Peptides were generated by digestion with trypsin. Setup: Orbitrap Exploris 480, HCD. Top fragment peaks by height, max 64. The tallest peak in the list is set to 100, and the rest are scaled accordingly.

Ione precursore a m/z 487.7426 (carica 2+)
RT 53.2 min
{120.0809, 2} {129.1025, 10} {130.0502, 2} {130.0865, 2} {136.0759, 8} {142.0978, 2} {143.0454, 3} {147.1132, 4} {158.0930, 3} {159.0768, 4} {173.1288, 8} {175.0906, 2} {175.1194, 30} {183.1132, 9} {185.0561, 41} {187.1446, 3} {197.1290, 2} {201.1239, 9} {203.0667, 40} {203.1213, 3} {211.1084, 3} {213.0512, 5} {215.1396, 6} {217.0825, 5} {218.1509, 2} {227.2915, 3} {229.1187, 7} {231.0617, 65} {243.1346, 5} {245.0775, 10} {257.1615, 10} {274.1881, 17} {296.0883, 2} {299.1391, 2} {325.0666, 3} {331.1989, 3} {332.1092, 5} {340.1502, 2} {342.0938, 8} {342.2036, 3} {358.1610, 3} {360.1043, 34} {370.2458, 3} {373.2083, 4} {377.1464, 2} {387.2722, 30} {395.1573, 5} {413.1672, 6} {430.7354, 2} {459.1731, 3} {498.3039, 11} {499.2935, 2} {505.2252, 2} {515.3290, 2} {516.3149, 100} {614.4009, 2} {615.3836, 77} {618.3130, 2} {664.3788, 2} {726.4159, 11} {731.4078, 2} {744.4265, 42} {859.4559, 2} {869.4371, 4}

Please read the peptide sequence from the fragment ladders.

Converting the precursor at m/z 487.7426 (2+) to neutral mass gives 973.471 Da.

We read the y series from the C-terminus, starting from water plus a proton (19.018):
y1 175.1194: +156.1016 = R
y2 274.1881: +99.0687 = V
y3 387.2722: +113.0841 = L/I
y4 516.3149: +129.0427 = a gap consistent with E
y5 615.3836: +99.0687 = V
y6 744.4265: +129.0429 = E
y7 859.4559: +115.0294 = D
From the last y ion up to MH+: 115.02 = D

From the N-terminus, the b series, with one proton (1.007) as its origin:
b2 231.0617: +230.0544 = a gap consistent with D + D
b3 360.1043: +129.0426 = E
b4 459.1731: +99.0688 = V

Result: DDEV[129.0427]LVR, incomplete where a mass is shown. I and L are not distinguished.

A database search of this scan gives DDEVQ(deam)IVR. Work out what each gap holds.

Q(deam) accounts for the 129.0427 gap (calc. 129.043).
Its calculated mass is 973.472 Da, and the precursor gives 973.471.

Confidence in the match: near certain, 99%
Identified fragments: 175.12 (y(1)) | 274.19 (y(2)) | 387.27 (y(3)) | 516.31 (y(4)) | 615.38 (y(5)) | 744.43 (y(6)) | 859.46 (y(7)) | 231.06 (b(2)) | 360.10 (b(3)) | 459.17 (b(4)) | 158.09 (y(1)-NH3) | 257.16 (y(2)-NH3) | 370.25 (y(3)-NH3) | 498.30 (y(4)-H2O) | 499.29 (y(4)-NH3) | 726.42 (y(6)-H2O) | 213.05 (b(2)-H2O) | 342.09 (b(3)-H2O) | 203.07 (a(2)) | 332.11 (a(3)) | 201.12 (internal-EV-CO) | 211.11 (internal-EV-H2O) | 215.14 (internal-Q(deam)I-CO) | 217.08 (internal-DE-CO) | 229.12 (internal-EV) | 243.13 (internal-Q(deam)I) | 245.08 (internal-DE) | 340.15 (internal-EVQ(deam)-H2O) | 342.20 (internal-VQ(deam)I) | 358.16 (internal-EVQ(deam))